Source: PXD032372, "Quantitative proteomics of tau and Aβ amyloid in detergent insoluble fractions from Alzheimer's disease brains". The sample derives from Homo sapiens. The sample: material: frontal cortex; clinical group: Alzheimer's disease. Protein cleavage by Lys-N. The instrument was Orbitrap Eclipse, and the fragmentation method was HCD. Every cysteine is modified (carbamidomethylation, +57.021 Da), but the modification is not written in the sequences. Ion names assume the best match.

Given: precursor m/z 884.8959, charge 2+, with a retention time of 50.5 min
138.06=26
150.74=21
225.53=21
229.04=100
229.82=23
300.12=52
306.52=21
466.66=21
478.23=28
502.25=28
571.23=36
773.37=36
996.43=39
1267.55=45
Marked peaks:
300.12 → int PSD
1267.55 → b12+
996.43 → b9+
773.37 → y8+
571.23 → int PSSPSD
502.25 → y5+
478.23 → b4+
Possible peptides:
  KDSFSQESSPSSPSDLA | about even, 60%
Observed mass: 1767.777 Da